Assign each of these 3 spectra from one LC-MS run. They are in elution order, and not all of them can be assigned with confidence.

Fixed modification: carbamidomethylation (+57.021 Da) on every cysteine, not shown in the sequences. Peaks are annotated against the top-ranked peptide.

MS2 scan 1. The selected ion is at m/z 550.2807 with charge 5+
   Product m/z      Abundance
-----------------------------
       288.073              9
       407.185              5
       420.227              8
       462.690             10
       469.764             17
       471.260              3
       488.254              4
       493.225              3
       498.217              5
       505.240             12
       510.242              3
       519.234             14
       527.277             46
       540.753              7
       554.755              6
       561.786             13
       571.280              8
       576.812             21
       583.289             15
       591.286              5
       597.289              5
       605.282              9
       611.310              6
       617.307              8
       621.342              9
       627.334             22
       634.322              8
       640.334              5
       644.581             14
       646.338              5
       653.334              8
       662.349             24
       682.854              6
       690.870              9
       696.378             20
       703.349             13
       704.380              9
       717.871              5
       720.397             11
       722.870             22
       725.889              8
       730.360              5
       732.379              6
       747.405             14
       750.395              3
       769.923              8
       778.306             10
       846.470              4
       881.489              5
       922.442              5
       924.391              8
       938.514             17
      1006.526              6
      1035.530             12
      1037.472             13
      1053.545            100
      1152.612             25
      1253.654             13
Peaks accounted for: 420.23 is y3 +ICK, 583.29 is y4 +Y, 696.38 is y5 +L, 881.49 is y7 +GK, 938.51 is y8 +G, 469.76 is y8²⁺, 1053.55 is y9 +N[+0.9840], 527.28 is y9²⁺, 1152.61 is y10 +V, 576.81 is y10²⁺, 1253.65 is y11 +T, 627.33 is y11²⁺, 769.92 is y14²⁺ +ITA, 720.40 is y20³⁺, 605.28 is b12²⁺, 704.38 is y13-H2O²⁺, 703.35 is b14-H2O²⁺
Putative peptide: TADGDEGGKHQLITATVN[+0.9840]GGKLYICK (fairly high)
Calculated monoisotopic mass: 2746.3596 Da; Intensity explained: 52%; Bonds covered: 10 of 25; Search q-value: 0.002

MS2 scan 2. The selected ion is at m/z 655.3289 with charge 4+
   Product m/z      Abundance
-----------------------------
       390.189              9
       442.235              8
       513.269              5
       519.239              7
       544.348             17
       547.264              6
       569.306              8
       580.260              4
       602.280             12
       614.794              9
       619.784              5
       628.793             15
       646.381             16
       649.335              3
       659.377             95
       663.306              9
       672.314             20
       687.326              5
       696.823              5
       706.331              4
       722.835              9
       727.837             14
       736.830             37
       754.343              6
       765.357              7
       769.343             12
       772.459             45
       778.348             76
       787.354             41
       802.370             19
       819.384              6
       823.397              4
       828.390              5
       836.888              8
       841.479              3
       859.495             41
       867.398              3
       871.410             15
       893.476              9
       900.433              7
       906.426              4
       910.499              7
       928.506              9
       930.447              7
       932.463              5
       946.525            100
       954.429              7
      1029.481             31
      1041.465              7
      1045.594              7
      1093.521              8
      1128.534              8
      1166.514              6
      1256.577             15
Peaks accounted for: 544.35 is y5, 659.38 is y6 +N[+0.9840], 772.46 is y7 +L, 859.50 is y8 +S, 946.53 is y9 +S, 1045.59 is y10 +V, 649.34 is y17³⁺, 602.28 is b6, 802.37 is b8 +AE, 930.45 is b9 +K, 1093.52 is b10 +Y, 547.26 is b10²⁺, 1256.58 is b11 +Y, 628.79 is b11²⁺, 672.31 is b12²⁺ +S, 736.83 is b13²⁺ +E, 787.35 is b14²⁺ +T, 836.89 is b15²⁺ +V, 841.48 is y8-H2O, 928.51 is y9-H2O, 619.78 is b11-H2O²⁺, 663.31 is b12-H2O²⁺, 727.84 is b13-H2O²⁺, 778.35 is b14-H2O²⁺, 828.39 is b15-NH3²⁺, 871.41 is b16-H2O²⁺, 1029.48 is b19-NH3²⁺, 442.24 is int. LN[+0.9840]NV
Putative peptide: SKSSPDAEKYYSETVSSLN[+0.9840]NVLAK (fairly high)
Calculated monoisotopic mass: 2617.2759 Da; Intensity explained: 79%; Bonds covered: 14 of 23; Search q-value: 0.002

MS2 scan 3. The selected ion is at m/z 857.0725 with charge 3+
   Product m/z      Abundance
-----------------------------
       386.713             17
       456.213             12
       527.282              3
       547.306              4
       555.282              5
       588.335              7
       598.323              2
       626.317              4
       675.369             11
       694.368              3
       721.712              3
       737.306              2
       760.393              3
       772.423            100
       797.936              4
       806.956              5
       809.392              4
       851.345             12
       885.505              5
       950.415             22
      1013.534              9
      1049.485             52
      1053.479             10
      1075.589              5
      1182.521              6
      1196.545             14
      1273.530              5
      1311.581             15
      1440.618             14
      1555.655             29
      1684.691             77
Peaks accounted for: 588.34 is y6, 675.37 is y7 +S, 772.42 is y8 +P, 386.71 is y8²⁺, 885.51 is y9 +I, 737.31 is b7, 851.35 is b8 +N, 950.42 is b9 +V, 1049.49 is b10 +V, 1196.55 is b11 +F, 1311.58 is b12 +D, 1440.62 is b13 +E, 1555.66 is b14 +D, 1684.69 is b15 +E, 456.21 is int. PSGVD, 555.28 is int. PSGVDV, 694.37 is int. PHNVVF
Putative peptide: N[-17.0265]NAGYPHNVVFDEDEIPSGVDVAK (very low); alternatively NN[-17.0265]AGYPHNVVFDEDEIPSGVDVAK (very low); alternatively NNAGYPHN[-17.0265]VVFDEDEIPSGVDVAK (very low)
Too few site-determining ions to place the modification firmly.

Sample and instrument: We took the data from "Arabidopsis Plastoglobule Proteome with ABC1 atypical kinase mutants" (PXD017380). The sample derives from Arabidopsis thaliana. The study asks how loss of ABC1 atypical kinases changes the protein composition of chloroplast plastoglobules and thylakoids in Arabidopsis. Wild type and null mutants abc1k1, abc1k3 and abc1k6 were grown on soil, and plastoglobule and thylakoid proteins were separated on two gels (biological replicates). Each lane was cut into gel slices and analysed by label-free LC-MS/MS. Experimental condition: strain: Col-0; time: 2.5 weeks growth; medium: soil, 16 hour photoperiod. The digest was prepared with trypsin. Instrument: Q Exactive.